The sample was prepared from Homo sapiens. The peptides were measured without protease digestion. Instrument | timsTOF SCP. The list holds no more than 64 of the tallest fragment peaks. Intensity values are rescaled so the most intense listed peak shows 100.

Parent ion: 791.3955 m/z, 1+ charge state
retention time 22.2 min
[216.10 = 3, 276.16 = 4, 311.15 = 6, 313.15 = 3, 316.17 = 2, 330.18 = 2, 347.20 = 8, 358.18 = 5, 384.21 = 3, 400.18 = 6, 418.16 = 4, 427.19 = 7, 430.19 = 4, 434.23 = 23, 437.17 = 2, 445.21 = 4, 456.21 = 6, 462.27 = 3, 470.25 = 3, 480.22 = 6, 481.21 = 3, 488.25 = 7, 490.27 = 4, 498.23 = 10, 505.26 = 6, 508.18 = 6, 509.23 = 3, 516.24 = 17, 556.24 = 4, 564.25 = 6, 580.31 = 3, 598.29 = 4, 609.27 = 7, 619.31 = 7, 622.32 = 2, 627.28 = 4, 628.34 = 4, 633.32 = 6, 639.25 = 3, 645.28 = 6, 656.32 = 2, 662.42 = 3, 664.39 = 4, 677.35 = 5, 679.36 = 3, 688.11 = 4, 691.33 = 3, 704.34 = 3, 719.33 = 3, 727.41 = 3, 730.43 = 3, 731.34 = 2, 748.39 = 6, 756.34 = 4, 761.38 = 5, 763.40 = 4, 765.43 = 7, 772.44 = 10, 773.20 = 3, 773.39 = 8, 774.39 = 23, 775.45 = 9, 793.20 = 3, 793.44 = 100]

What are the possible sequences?
ASQASAEK
Estimated probability: 95%
Other candidates: none found

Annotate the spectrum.
y2 at 276.16 | a4 at 330.18 | y3 at 347.20 | b4 at 358.18 | b5-H2O at 427.19 | y4 at 434.23 | b5 at 445.21 | y5-NH3 at 488.25 | b6-H2O at 498.23 | y5 at 505.26 | b6 at 516.24 | b7-H2O at 627.28 | y6 at 633.32 | b7 at 645.28 | parent-H2O at 773.39 | parent-NH3 at 774.39

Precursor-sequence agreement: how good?
A theoretical m/z of 791.3894 puts the error at +7.7 ppm.

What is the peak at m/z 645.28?
At m/z 645.28: b7, corresponding to the first 7 residues (ASQASAE), charge 1+.